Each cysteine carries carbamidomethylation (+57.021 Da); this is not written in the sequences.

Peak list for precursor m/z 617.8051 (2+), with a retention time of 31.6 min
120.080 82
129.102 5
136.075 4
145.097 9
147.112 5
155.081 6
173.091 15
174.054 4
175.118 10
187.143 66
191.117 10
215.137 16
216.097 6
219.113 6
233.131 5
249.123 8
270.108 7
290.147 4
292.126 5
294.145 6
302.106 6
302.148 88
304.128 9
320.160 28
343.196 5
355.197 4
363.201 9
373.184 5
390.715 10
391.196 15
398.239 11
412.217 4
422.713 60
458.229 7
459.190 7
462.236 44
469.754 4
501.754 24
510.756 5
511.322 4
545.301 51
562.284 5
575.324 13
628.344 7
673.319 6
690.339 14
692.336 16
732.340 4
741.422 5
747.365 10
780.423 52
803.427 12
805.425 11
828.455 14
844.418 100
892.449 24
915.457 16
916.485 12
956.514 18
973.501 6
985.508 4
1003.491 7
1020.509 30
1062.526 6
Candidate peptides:
1. ATFAPGDLPAM[Oxidation]K 0.90
Backbone bonds with an ion: 9 of 11; From protein: Laminin-like protein epi-1 (epi-1, Q21313); Location: 944-955
Fragment assignments:
ion	m/z
y(1) +K	147.112
y(2) +M[Oxidation]	294.145
y(4) +PA	462.236
y(5) +L	575.324
y(6) +D	690.339
y(7) +G	747.365
y(8) +P	844.418
y(8)++	422.713
y(9) +A	915.457
y(9)++	458.229
y(10) +F	1062.526
b(2) +AT	173.091
b(3) +F	320.160
b(4) +A	391.196
y(1)-H2O	129.102
y(4)-CH4SO	398.239
y(5)-CH4SO	511.322
y(6)-NH3	673.319
y(8)-CH4SO	780.423
y(8)-CH4SO++	390.715
b(2)-H2O	155.081
b(3)-H2O	302.148
b(4)-H2O	373.184
a(2)	145.097
a(4)	363.201
internal-FA-CO	191.117
internal-FA	219.113
internal-TF	249.123
internal-PGD	270.108
F immonium	120.080

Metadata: Taxonomy: Caenorhabditis elegans. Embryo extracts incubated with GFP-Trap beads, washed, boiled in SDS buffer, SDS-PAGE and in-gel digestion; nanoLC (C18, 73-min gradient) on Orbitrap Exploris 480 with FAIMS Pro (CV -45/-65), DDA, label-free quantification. Sample conditions: material: embryos; treatment: heat stress (26 °C); extract: GFP-Trap immunoprecipitation. The proteins were cleaved with trypsin. Acquisition details: instrument Orbitrap Exploris 480, fragmentation HCD.